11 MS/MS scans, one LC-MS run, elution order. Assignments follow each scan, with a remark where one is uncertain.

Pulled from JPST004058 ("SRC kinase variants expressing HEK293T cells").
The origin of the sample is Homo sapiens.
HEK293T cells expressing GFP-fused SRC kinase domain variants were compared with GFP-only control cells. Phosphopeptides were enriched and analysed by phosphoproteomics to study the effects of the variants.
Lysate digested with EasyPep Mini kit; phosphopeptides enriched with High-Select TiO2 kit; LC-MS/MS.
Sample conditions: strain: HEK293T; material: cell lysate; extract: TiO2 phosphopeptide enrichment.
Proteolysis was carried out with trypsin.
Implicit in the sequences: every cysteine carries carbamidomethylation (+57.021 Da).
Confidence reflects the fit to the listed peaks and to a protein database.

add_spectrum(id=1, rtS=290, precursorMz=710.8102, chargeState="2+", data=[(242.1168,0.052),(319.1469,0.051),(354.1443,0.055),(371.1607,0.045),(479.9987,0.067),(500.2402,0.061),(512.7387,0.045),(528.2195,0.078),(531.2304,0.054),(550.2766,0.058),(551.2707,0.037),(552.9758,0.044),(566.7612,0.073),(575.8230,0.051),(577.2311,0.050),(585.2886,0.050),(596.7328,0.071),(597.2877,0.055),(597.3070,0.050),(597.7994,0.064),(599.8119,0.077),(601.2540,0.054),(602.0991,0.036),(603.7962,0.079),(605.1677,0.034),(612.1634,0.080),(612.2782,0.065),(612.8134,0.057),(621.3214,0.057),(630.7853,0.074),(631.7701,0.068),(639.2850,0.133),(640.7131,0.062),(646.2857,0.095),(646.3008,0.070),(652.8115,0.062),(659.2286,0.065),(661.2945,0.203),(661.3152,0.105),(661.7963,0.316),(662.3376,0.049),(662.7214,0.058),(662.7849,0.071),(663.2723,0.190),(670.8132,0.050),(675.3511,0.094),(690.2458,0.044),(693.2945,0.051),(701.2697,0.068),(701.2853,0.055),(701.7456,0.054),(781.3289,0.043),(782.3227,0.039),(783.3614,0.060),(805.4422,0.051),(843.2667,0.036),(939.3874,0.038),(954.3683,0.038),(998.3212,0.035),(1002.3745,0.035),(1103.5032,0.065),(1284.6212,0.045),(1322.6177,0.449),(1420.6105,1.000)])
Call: HSEKS[Phospho]PPSTENK
Reliability: tentative
Peak assignments: 939.3874 (y8); 354.1443 (b3); 1420.6105 (precursor)

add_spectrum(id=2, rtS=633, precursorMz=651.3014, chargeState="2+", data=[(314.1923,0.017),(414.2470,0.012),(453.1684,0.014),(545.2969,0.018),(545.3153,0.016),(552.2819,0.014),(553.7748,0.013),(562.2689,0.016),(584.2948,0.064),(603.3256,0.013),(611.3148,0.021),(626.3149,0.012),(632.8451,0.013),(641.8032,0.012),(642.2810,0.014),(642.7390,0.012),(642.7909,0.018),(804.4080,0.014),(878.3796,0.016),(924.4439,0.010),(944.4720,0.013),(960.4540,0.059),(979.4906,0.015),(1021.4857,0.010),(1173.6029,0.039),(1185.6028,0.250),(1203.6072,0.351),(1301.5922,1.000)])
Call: RKEENFSS[Phospho]PK
Reliability: tentative
Competing matches: RKEENFS[Phospho]SPK, doubtful
The site of the modification is ambiguous.
Peak assignments (best match): 414.2470 (b3); 804.4080 (b6); 960.4540 (b8-H3PO4); 642.2810 (precursor-H2O^2); 642.7909 (precursor-NH3^2); 1301.5922 (precursor)

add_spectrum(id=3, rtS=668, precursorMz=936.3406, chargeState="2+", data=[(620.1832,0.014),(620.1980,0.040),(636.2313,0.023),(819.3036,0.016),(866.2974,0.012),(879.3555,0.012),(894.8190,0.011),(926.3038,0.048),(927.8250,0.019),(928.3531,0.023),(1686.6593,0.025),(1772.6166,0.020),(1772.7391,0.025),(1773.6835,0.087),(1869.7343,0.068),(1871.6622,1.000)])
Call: SM[Oxidation]GSQEDDSGNKPSS[Phospho]YS
Reliability: doubtful
Competing matches: SM[Oxidation]GSQEDDSGNKPS[Phospho]SYS, doubtful; SM[Oxidation]GSQEDDSGNKPSSY[Phospho]S, doubtful; SM[Oxidation]GSQEDDSGNKPSSYS[Phospho], doubtful
The site of the modification is ambiguous.
Peak assignments (best match): 620.1980 (y5); 819.3036 (y15^2); 636.2313 (b6); 866.2974 (b8); 1686.6593 (y16-H3PO4); 927.8250 (precursor-NH3^2); 1871.6622 (precursor)

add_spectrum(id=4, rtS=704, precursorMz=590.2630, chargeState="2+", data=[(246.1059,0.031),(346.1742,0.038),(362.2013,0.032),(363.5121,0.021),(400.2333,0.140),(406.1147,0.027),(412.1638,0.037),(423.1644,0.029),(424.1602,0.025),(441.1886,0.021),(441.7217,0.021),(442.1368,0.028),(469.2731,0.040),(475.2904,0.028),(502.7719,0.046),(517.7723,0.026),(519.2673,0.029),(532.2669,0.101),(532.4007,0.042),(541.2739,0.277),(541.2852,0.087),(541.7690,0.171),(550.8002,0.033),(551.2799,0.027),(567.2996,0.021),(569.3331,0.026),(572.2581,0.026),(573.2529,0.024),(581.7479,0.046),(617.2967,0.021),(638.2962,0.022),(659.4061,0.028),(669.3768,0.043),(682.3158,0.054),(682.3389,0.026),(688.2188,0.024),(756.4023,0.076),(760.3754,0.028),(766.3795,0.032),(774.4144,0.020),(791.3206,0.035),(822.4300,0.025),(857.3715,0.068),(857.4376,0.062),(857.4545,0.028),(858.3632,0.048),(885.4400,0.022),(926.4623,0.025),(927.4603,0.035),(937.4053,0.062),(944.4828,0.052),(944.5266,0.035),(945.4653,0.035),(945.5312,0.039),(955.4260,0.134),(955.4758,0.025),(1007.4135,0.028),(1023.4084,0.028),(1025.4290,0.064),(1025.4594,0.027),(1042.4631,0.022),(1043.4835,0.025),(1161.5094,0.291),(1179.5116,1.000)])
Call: HSTSSLS[Phospho]PQR
Reliability: leaning
Competing matches: HSTSS[Phospho]LSPQR, doubtful; HST[Phospho]SSLSPQR, doubtful
The site of the modification is ambiguous.
Peak assignments (best match): 400.2333 (y3); 955.4260 (y8); 1042.4631 (y9); 669.3768 (y6-H3PO4); 756.4023 (y7-H3PO4); 857.4545 (y8-H3PO4); 937.4053 (y8-H2O); 944.4828 (y9-H3PO4); 1025.4290 (y9-NH3); 682.3158 (b7-H3PO4); 541.2739 (precursor-H3PO4^2); 581.7479 (precursor-NH3^2); 1179.5116 (precursor)

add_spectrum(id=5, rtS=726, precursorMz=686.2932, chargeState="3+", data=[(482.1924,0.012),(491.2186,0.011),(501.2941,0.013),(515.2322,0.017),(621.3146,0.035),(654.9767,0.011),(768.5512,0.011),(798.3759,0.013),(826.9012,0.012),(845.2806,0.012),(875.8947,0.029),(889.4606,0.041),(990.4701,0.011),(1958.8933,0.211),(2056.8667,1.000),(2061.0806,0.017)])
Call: HASSS[Phospho]PES[Phospho]PKPAPAPGSHR
Reliability: doubtful
Competing matches: HAS[Phospho]SSPES[Phospho]PKPAPAPGSHR, doubtful; HASS[Phospho]SPES[Phospho]PKPAPAPGSHR, doubtful; HAS[Phospho]SS[Phospho]PESPKPAPAPGSHR, doubtful
The site of the modification is ambiguous.
Peak assignments (best match): 889.4606 (y9); 875.8947 (y17-H3PO4^2); 845.2806 (b8-H3PO4); 2056.8667 (precursor)

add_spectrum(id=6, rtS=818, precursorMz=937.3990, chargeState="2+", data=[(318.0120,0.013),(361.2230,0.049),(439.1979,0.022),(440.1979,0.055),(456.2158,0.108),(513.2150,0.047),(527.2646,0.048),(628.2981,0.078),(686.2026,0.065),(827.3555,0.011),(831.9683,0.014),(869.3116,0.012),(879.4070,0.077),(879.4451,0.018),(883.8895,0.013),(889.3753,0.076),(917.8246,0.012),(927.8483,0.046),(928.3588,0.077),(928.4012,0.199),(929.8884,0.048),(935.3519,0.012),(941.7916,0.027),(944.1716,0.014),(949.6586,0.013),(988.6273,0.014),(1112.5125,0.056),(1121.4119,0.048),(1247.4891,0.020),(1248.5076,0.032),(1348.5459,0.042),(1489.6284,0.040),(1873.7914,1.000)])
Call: QQQAATSESSQS[Phospho]EASVR
Reliability: doubtful
Competing matches: QQQAATSESS[Phospho]QSEASVR, doubtful; QQQAATSES[Phospho]SQSEASVR, doubtful
The site of the modification is ambiguous.
Peak assignments (best match): 361.2230 (y3); 1489.6284 (y14); 456.2158 (b4); 527.2646 (b5); 628.2981 (b6); 439.1979 (b4-NH3); 827.3555 (b8-NH3); 928.4012 (precursor-H2O^2)

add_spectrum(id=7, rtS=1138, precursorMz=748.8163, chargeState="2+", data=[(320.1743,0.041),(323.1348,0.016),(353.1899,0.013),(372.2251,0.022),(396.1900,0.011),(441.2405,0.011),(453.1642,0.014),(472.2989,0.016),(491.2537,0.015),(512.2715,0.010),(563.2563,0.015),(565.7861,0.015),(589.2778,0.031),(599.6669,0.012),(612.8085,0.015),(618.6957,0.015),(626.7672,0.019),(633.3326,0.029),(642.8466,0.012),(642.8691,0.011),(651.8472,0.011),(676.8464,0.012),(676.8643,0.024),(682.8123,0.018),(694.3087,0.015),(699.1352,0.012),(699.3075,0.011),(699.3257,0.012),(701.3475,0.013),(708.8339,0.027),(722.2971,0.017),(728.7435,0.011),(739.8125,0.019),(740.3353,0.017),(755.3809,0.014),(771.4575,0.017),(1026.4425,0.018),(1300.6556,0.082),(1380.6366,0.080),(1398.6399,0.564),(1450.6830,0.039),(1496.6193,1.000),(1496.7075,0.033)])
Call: RYPS[Phospho]SISSS[Phospho]PQK
Reliability: doubtful
Competing matches: RYPSS[Phospho]ISSS[Phospho]PQK, doubtful; RYPSSIS[Phospho]SS[Phospho]PQK, doubtful; RYPSSISS[Phospho]S[Phospho]PQK, doubtful
The site of the modification is ambiguous.
Peak assignments (best match): 372.2251 (y3); 320.1743 (b2); 441.2405 (y4-H3PO4); 626.7672 (b11-H3PO4^2); 739.8125 (precursor-H2O^2); 1496.6193 (precursor)

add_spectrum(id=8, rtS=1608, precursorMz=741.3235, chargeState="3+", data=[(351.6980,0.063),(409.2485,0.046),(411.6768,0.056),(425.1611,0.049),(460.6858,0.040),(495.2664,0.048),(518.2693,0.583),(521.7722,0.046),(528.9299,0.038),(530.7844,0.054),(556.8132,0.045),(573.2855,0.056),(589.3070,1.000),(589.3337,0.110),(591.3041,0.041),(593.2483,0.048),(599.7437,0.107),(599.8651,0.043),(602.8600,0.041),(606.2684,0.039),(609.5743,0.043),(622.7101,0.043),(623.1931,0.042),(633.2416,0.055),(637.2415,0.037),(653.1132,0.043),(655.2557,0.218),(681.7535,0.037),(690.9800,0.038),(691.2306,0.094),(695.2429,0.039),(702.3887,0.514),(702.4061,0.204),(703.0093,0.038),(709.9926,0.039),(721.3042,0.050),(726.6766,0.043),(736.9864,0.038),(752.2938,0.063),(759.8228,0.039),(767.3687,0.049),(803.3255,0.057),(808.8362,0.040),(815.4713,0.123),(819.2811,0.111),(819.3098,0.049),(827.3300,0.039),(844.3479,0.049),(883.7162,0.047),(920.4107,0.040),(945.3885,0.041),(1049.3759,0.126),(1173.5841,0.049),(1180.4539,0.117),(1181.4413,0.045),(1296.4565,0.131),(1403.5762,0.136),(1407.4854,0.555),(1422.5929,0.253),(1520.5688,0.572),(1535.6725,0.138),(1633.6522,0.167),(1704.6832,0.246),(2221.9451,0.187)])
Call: S[Phospho]RTS[Phospho]VQTEDDQLIAGQSAR
Reliability: tentative
Competing matches: S[Phospho]RT[Phospho]SVQTEDDQLIAGQSAR, doubtful; SRT[Phospho]S[Phospho]VQTEDDQLIAGQSAR, doubtful
The site of the modification is ambiguous.
Peak assignments (best match): 518.2693 (y5); 589.3070 (y6); 702.3887 (y7); 351.6980 (y7^2); 815.4713 (y8); 1173.5841 (y11); 425.1611 (b3); 691.2306 (b5); 819.2811 (b6); 1049.3759 (b8); 1407.4854 (b11); 1520.5688 (b12); 1633.6522 (b13); 1704.6832 (b14); 945.3885 (b16^2); 593.2483 (b5-H3PO4); 721.3042 (b6-H3PO4); 411.6768 (b7-H3PO4^2); 1181.4413 (b10-H3PO4); 655.2557 (b11-H3PO4^2); 695.2429 (b11-H2O^2); 1422.5929 (b12-H3PO4); 1535.6725 (b13-H3PO4); 844.3479 (b14-NH3^2); 2221.9451 (precursor)

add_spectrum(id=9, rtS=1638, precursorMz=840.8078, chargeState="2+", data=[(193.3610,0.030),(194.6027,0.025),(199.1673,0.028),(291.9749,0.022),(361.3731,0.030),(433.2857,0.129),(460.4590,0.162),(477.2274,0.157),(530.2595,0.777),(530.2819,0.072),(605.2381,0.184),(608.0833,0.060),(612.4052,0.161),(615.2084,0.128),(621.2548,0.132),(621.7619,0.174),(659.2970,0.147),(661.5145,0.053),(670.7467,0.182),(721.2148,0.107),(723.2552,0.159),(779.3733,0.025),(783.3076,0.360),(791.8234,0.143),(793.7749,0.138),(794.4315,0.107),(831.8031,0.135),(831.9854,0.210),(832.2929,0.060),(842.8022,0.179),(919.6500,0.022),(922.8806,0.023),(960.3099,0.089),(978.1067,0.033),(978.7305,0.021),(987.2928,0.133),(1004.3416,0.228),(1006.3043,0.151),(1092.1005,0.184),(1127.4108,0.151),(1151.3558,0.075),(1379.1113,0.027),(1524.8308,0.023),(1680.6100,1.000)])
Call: EPDPDS[Phospho]DWEPEER
Reliability: fairly confident
Theoretical neutral mass: 1679.5988 Da
Error: +1.3 ppm
Peak assignments: 530.2595 (y4); 659.2970 (y5); 1127.4108 (y8); 721.2148 (b6); 1151.3558 (b9); 621.2548 (y10-H3PO4^2); 791.8234 (precursor-H3PO4^2); 831.8031 (precursor-H2O^2); 832.2929 (precursor-NH3^2); 1680.6100 (precursor); 621.7619 (y10-H3PO4^2 13C)

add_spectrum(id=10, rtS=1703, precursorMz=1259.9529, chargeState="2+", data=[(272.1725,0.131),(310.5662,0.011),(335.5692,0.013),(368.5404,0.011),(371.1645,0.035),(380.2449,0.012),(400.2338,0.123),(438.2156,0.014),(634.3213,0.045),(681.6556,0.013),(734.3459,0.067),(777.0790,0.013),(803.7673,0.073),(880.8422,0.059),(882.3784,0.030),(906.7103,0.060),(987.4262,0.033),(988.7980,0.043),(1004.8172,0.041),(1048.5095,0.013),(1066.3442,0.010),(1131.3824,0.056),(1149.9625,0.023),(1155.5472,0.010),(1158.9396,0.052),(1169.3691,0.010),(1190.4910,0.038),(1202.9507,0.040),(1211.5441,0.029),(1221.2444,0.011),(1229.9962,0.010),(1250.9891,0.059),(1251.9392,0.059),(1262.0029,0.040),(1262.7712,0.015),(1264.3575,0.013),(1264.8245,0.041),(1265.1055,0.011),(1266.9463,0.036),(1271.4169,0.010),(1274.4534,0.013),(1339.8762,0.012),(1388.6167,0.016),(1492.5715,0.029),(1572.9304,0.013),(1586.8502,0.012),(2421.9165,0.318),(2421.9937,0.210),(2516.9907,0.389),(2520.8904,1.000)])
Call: NES[Phospho]EDNKFSDDS[Phospho]DDDFVQPR
Reliability: doubtful
Competing matches: NESEDNKFS[Phospho]DDS[Phospho]DDDFVQPR, doubtful; NES[Phospho]EDNKFS[Phospho]DDSDDDFVQPR, doubtful
The site of the modification is ambiguous.
Peak assignments (best match): 272.1725 (y2); 400.2338 (y3); 1202.9507 (y19^2); 1131.3824 (b9)

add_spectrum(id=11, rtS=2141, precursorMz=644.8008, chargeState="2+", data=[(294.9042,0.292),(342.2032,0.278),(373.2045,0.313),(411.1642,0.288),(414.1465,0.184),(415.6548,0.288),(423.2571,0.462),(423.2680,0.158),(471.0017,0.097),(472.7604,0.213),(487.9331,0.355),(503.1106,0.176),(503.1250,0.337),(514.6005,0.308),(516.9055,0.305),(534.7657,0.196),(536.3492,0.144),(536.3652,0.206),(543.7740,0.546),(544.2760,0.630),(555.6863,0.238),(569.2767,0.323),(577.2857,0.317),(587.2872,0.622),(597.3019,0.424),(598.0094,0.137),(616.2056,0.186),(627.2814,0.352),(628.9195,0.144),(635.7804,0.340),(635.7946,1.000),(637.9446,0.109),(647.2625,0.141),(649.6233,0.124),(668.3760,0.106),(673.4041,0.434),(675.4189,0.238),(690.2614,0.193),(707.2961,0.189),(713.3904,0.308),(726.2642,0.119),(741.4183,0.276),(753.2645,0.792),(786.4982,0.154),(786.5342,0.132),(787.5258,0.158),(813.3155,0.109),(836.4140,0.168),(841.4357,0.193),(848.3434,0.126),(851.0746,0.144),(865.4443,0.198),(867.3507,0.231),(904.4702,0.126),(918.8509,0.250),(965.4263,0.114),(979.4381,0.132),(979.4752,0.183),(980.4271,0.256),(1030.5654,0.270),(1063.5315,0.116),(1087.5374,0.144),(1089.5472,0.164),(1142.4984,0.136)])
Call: DSGY[Phospho]LHLLYK
Reliability: confident
Theoretical neutral mass: 1287.5901 Da
Error: -2.3 ppm
Peak assignments: 423.2571 (y3); 536.3492 (y4); 673.4041 (y5); 786.4982 (y6); 543.7740 (y8^2); 587.2872 (y9^2); 503.1106 (b4); 616.2056 (b5); 753.2645 (b6); 979.4381 (b8); 1142.4984 (b9); 848.3434 (b7-H2O); 635.7946 (precursor-H2O^2); 414.1465 (internal GY[Phospho]L); 544.2760 (y8^2 13C)